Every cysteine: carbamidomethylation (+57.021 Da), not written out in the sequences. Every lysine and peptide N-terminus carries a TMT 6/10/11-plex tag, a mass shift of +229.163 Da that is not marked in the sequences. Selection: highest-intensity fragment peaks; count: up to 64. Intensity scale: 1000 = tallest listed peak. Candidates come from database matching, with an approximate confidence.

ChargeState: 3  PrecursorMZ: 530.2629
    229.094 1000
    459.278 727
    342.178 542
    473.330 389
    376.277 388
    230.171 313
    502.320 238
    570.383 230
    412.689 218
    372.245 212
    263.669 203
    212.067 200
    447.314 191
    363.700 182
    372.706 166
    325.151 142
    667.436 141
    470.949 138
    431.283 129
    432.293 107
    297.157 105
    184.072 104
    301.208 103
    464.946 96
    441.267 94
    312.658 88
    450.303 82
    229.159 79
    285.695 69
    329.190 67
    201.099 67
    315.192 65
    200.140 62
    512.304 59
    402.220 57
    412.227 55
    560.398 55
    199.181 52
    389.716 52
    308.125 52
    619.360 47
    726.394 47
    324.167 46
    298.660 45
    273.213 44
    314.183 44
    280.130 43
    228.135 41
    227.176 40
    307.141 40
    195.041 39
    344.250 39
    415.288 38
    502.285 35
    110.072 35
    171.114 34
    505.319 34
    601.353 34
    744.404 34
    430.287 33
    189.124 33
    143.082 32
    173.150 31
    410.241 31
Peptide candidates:
  ARS(+79.97)MS(+79.97)PPPK: 99%
Backbone bonds with an ion: 7 of 8; Protein's organism: Mus musculus; Precursor neutral mass: 1587.767 Da
Interpreted peaks: [(229.159, "b2(2+)"), (230.171, "intact tag"), (263.669, "b3-H3PO4(2+)"), (273.213, "a1"), (285.695, "y3(2+)"), (301.208, "b1"), (312.658, "b3(2+)"), (329.190, "b4-H3PO4(2+)"), (376.277, "y1"), (412.689, "b5-H3PO4(2+)"), (473.330, "y2"), (570.383, "y3"), (667.436, "y4")]

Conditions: organism=Mus musculus. Conditions of this sample: strain: C57BL/6J; material: pancreatic islets.